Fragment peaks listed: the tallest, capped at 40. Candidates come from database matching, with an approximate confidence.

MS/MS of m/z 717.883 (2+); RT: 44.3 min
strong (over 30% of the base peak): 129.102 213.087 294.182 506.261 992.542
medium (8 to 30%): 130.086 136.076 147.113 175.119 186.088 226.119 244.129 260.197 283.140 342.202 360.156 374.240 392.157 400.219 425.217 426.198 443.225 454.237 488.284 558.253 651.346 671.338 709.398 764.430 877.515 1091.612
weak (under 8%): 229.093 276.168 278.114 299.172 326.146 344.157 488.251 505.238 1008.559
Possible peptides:
#1 [Carbamyl]-GDKVDILYNNIK, 0.99
Chemical formula: C63H103N17O21 | Bonds covered: 9 of 11 | Species: Homo sapiens | Neutral mass: 1433.751 Da
Assigned peaks: {"y1": 147.11, "y2": 260.20, "y3": 374.24, "y4": 488.28, "y5": 651.35, "y6": 764.43, "y7": 877.52, "y8": 992.54, "y9": 1091.61, "b3": 344.16, "b4": 443.23, "b5": 558.25, "b6": 671.34, "y1-18": 129.10, "y1-17": 130.09, "b3-18": 326.15, "b4-18": 425.22, "b4-17": 426.20, "int DIL": 342.20, "int YNN": 392.16, "int LYNN": 505.24, "Imm-Y": 136.08}

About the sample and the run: Taxon: Homo sapiens. Digest: trypsin. Tandem mass spectra were obtained by HCD.